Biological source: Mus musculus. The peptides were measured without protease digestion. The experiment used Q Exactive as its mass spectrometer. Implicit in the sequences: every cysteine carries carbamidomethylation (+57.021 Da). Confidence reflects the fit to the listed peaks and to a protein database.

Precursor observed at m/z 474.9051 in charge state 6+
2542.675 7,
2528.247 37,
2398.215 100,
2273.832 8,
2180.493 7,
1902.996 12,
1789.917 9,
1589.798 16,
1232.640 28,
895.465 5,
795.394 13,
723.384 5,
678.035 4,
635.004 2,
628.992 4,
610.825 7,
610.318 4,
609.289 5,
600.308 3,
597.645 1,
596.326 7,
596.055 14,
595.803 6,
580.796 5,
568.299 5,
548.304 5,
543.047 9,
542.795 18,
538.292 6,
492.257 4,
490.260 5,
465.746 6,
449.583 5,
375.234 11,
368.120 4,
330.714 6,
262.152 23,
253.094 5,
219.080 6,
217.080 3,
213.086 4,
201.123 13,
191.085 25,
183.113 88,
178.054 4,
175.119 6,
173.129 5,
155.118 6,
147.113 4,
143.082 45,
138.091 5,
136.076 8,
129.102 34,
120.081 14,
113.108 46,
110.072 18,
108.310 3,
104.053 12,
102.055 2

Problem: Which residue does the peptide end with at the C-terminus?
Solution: Arginine (R)

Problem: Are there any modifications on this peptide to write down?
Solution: No, none.

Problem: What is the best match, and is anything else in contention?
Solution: EVSMDDHKLSLDELHRKYGTDLSR (0.99)

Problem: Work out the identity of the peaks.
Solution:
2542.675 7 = n/a,
2528.247 37 = n/a,
2398.215 100 = y20+,
2273.832 8 = n/a,
2180.493 7 = n/a,
1902.996 12 = y16+,
1789.917 9 = y15+,
1589.798 16 = y13+,
1232.640 28 = y10+,
895.465 5 = y15++,
795.394 13 = y13++,
723.384 5 = y18+++,
678.035 4 = n/a,
635.004 2 = y16+++,
628.992 4 = n/a,
610.825 7 = n/a,
610.318 4 = n/a,
609.289 5 = n/a,
600.308 3 = n/a,
597.645 1 = n/a,
596.326 7 = n/a,
596.055 14 = n/a,
595.803 6 = n/a,
580.796 5 = n/a,
568.299 5 = y14+++,
548.304 5 = y9++,
543.047 9 = n/a,
542.795 18 = n/a,
538.292 6 = n/a,
492.257 4 = y12+++,
490.260 5 = y4+,
465.746 6 = n/a,
449.583 5 = n/a,
375.234 11 = y3+,
368.120 4 = int DDH,
330.714 6 = n/a,
262.152 23 = y2+,
253.094 5 = n/a,
219.080 6 = n/a,
217.080 3 = n/a,
213.086 4 = n/a,
201.123 13 = a2+,
191.085 25 = n/a,
183.113 88 = n/a,
178.054 4 = n/a,
175.119 6 = y1+,
173.129 5 = n/a,
155.118 6 = n/a,
147.113 4 = n/a,
143.082 45 = n/a,
138.091 5 = n/a,
136.076 8 = Y immonium,
129.102 34 = n/a,
120.081 14 = n/a,
113.108 46 = n/a,
110.072 18 = H immonium,
108.310 3 = n/a,
104.053 12 = M immonium,
102.055 2 = a1+

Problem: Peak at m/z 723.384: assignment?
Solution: m/z 723.384, ion y18+++, the last 18 residues (HKLSLDELHRKYGTDLSR), charge 3+.

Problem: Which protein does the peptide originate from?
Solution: Sodium/potassium-transporting ATPase subunit alpha-1 (Atp1a1, Q8VDN2), residues 38 to 61.

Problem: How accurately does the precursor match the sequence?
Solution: Theory gives m/z 474.9051; the error is then -0.1 ppm.

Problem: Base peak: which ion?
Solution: mz=2398.215; ion=y20+; description=the last 20 residues (DDHKLSLDELHRKYGTDLSR), charge 1+